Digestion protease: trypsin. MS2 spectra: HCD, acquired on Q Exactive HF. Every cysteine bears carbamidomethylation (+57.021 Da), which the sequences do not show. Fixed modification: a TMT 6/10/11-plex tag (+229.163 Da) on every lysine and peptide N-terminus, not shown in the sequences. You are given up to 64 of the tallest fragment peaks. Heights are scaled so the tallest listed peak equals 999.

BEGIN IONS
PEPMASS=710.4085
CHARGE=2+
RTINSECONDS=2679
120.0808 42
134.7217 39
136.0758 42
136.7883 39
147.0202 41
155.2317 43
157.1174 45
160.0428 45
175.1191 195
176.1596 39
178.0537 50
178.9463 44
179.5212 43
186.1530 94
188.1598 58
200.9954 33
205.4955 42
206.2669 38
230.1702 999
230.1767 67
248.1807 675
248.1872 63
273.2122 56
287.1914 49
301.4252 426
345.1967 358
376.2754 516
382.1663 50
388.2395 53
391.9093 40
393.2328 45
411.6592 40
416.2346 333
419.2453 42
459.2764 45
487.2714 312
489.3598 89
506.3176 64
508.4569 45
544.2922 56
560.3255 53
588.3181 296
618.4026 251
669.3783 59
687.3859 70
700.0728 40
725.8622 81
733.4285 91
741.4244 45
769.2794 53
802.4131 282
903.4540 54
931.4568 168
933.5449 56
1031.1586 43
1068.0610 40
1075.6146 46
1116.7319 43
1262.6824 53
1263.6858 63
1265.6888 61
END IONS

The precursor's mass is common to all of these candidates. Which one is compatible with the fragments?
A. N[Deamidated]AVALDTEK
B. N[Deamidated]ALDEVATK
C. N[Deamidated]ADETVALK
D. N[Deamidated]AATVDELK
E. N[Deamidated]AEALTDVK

The answer is D. b and y ions that find a matching peak: 4 for A, 4 for B, 6 for C, 13 for D and 4 for E.

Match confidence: high, 99%
Fragment matches: intact tag 230.17 | b1 345.20 | y1 376.28 | a2 388.24 | b2 416.23 | a3 459.28 | b3 487.27 | y2 489.36 | a4 560.33 | b4 588.32 | y3 618.40 | b5-H2O 669.38 | b5 687.39 | y4 733.43 | b6 802.41 | b7 931.46 | y6 933.54 | y8 1075.61